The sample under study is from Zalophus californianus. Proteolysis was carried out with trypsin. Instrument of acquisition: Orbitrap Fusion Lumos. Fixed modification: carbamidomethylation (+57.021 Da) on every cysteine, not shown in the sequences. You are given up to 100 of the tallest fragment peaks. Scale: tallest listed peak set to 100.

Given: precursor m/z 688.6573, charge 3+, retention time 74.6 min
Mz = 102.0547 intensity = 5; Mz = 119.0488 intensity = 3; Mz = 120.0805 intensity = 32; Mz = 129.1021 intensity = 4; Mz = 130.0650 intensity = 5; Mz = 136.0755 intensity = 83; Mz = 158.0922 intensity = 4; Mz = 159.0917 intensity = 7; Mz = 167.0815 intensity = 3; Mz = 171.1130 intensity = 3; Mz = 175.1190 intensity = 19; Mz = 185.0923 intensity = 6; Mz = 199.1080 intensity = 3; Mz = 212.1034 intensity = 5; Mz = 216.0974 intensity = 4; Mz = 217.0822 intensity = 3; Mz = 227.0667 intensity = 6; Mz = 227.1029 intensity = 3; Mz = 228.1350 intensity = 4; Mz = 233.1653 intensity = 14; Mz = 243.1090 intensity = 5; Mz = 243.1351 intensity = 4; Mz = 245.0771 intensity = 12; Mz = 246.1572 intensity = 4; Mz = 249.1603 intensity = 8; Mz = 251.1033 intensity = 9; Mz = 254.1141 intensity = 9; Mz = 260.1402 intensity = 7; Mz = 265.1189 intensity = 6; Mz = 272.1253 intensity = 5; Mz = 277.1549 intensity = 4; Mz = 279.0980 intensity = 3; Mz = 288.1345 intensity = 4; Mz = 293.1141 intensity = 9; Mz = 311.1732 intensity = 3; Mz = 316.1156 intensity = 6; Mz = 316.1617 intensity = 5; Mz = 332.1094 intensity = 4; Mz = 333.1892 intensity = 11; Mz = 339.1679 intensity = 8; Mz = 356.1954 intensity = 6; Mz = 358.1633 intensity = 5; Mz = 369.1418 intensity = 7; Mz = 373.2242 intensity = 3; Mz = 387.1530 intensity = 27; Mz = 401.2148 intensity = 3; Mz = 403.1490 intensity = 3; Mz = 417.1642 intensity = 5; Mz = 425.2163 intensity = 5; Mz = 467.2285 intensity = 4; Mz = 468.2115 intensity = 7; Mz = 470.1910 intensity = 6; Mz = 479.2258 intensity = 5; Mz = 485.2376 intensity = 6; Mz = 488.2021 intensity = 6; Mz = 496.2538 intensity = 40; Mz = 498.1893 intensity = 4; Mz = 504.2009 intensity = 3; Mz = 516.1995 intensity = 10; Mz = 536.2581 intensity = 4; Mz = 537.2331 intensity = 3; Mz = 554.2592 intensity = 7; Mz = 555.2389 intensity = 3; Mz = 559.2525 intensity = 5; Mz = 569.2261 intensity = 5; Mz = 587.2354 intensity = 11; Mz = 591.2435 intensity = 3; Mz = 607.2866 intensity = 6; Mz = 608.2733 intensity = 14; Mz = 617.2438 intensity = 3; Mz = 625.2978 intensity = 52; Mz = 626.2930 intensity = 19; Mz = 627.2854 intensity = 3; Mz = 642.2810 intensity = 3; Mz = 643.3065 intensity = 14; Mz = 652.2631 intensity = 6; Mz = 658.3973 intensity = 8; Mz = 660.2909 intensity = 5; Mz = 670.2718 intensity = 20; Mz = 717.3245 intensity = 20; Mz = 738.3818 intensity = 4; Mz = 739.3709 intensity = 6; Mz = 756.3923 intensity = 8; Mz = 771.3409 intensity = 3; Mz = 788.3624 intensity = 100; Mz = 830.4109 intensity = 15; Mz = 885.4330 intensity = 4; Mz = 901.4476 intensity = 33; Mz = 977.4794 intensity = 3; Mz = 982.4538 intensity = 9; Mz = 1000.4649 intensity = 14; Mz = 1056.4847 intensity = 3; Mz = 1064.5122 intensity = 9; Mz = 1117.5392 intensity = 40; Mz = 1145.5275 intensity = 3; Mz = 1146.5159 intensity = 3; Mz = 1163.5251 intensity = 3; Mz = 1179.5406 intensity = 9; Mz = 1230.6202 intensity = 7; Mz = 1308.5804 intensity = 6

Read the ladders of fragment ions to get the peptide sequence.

The uncharged mass of the precursor at m/z 688.6573 (3+) is 2062.950 Da.

y-ion ladder, read starting at the C-terminus, from H2O plus a proton (19.018):
y1 175.1190: +156.1012 = R
y2 246.1572: +71.0382 = A
y3 333.1892: +87.0320 = S
y4 496.2538: +163.0646 = Y
y5 625.2978: +129.0440 = E
y6 788.3624: +163.0646 = Y
y7 901.4476: +113.0852 = L/I
y8 1064.5122: +163.0646 = Y
y9 1179.5406: +115.0284 = D
y10 1308.5804: +129.0398 = E
The gap from the last y ion to the whole peptide (MH+) is 755.38, which corresponds to a gap, not read here

Series: b; read from: N-terminus; start: a proton (1.007):
b2 243.1090: +242.1017 = perhaps N + Q (order unknown)
b3 356.1954: +113.0864 = L/I
b4 485.2376: +129.0422 = E
b6 643.3065: +158.0689 = perhaps A + S, or G + T (order unknown)
b7 756.3923: +113.0858 = L/I
b8 885.4330: +129.0407 = E
b9 1000.4649: +115.0319 = D
b10 1163.5251: +163.0602 = Y

Putting the steps together: [gap 242.1017]LE[gap 158.0689]LEDYLYEYSAR. This is not a full sequence. L is written for L/I.

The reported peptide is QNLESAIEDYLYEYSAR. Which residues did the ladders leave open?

Gap 242.1017 -> QN (242.102)
Gap 158.0689 -> SA (158.069)
Whole peptide: calculated 2062.948 Da, measured 2062.950.

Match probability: 0.99
Matched peaks: 102.05 = imm(E), 136.08 = imm(Y), 158.09 = y1-NH3+, 175.12 = y1+, 217.08 = internal ES, 227.07 = internal ED-H2O, 228.14 = internal NL, 243.11 = b2+, 243.14 = internal LE, 245.08 = internal ED, 246.16 = y2+, 249.16 = internal YL-CO, 251.10 = internal YS, 265.12 = internal YE-CO, 277.15 = internal YL, 279.10 = internal DY, 293.11 = internal YE, 316.16 = y3-NH3+, 333.19 = y3+, 339.17 = b3-NH3+, 356.20 = b3+, 358.16 = internal IED, 467.23 = b4-H2O+, 468.21 = b4-NH3+, 479.23 = y4-NH3+, 485.24 = b4+, 496.25 = y4+, 554.26 = b5-H2O+, 555.24 = b5-NH3+, 607.29 = y5-H2O+, 608.27 = y5-NH3+, 625.30 = y5+, 643.31 = b6+, 738.38 = b7-H2O+, 739.37 = b7-NH3+, 756.39 = b7+, 771.34 = y6-NH3+, 788.36 = y6+, 885.43 = b8+, 901.45 = y7+, 982.45 = b9-H2O+, 1000.46 = b9+, 1064.51 = y8+, 1145.53 = b10-H2O+, 1163.53 = b10+, 1179.54 = y9+, 1308.58 = y10+